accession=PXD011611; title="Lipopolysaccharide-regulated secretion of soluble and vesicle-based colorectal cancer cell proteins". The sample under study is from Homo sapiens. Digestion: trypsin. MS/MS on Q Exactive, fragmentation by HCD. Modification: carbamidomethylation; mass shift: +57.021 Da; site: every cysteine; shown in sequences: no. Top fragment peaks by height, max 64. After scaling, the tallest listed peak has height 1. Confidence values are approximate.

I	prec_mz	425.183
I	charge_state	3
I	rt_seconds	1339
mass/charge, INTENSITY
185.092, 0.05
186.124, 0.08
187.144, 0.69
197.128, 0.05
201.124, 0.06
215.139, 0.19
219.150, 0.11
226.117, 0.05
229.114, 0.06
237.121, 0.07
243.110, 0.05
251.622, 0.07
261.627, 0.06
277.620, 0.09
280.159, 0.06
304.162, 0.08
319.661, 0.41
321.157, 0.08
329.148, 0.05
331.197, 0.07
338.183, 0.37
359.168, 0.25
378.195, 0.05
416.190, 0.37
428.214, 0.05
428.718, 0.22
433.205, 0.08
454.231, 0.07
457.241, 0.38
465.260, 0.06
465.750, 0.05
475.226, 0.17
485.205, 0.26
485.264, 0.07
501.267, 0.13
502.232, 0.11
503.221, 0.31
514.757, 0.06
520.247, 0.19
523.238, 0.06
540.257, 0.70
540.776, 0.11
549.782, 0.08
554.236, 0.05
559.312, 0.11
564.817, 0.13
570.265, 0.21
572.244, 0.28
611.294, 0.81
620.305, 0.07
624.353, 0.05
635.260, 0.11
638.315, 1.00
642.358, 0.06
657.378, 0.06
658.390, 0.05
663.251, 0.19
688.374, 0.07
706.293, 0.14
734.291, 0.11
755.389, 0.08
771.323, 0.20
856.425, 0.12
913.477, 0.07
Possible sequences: {"RSDGSCAW[Oxidation]YR": 0.90}
Formula: C52H76N18O18S
Theoretical neutral mass: 1272.5306 Da
Share of listed intensity explained: 36%
Cleavages seen: 6 of 9
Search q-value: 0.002
Protein: Metalloproteinase inhibitor 2 (TIMP2, P16035)
Taxon: Homo sapiens
Precursor neutral mass: 1272.527 Da
Residues the ladder does not order: R1-D3, Y9-R10
Identified fragments: b5-H2O++ at 243.11, y2-NH3 at 321.16, y2 at 338.18, b3 at 359.17, b4 at 416.19, a5 at 475.23, b5 at 503.22, y3 at 540.26, y4 at 611.29, a6 at 635.26, b6 at 663.25, a7 at 706.29, b7 at 734.29, y5 at 771.32